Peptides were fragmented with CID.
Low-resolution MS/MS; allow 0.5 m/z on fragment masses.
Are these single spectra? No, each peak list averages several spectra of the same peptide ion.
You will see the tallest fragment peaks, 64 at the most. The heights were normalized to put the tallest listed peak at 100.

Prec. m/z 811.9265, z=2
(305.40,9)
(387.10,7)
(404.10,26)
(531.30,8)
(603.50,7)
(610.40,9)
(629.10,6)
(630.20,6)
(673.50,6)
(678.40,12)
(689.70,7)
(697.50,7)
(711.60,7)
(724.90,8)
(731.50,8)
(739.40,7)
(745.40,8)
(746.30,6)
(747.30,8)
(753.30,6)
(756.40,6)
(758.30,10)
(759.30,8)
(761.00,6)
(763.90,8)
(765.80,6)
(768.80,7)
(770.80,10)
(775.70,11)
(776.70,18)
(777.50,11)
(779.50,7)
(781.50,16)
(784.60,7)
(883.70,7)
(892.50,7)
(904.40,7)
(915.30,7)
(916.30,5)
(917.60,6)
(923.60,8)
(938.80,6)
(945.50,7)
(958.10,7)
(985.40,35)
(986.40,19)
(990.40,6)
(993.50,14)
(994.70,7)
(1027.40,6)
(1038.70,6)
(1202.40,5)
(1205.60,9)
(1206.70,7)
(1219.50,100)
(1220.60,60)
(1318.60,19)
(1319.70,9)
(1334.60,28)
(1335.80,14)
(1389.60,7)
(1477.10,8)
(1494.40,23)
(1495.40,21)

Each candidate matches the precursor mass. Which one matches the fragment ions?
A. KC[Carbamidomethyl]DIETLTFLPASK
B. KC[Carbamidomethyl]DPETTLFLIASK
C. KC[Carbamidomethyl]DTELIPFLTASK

KC[Carbamidomethyl]DPETTLFLIASK, labeled B. Tally of matched b and y ions: 11 for A, 18 for B and 11 for C.

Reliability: high, 99%
Peak labels: y(3) = 305.40 | b(3)-NH3 = 387.10 | b(3) = 404.10 | y(5) = 531.30 | y(11)^2 = 610.40 | y(6) = 678.40 | b(6) = 731.50 | y(8) = 892.50 | b(8) = 945.50 | y(9) = 993.50 | b(10) = 1205.60 | b(10)+i = 1206.70 | y(11) = 1219.50 | y(11)+i = 1220.60 | b(11) = 1318.60 | b(11)+i = 1319.70 | y(12) = 1334.60 | b(12) = 1389.60 | y(13) = 1494.40 | y(13)+i = 1495.40